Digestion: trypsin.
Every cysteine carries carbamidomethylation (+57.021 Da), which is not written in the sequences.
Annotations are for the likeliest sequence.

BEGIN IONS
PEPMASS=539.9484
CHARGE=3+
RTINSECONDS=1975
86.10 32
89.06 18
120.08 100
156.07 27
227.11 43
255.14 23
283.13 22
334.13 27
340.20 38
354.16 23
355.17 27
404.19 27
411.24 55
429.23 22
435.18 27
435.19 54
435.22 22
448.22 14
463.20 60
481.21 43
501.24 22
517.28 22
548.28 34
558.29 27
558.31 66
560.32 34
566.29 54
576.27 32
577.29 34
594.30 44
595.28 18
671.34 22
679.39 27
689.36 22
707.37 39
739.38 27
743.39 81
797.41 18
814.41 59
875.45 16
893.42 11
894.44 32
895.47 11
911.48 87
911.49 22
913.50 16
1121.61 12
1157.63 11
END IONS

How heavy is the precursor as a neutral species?
1616.823 Da, which is the difference m/z − 1.00728 multiplied by 3.

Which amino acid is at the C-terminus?
H, that is, histidine.

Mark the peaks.
340.20 [y3]; 411.24 [y4]; 463.20 [b4-18]; 481.21 [b4]; 558.31 [y5]; 566.29 [a5]; 576.27 [b5-18]; 594.30 [b5]; 689.36 [b6-18]; 707.37 [b6]; 743.39 [y7]; 797.41 [y8-17]; 814.41 [y8]; 875.45 [b8]; 894.44 [y9-17]; 911.48 [y9]

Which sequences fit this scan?
EGFFILPANAFALAH
Reliability: very high

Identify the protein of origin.
dCTP deaminase (dcd, Q9ZKD0, Helicobacter pylori), residues 77 to 91.

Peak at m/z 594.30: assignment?
The peak at m/z 594.30 is the ion b5, which here means the first 5 residues (EGFFI), charge 1+.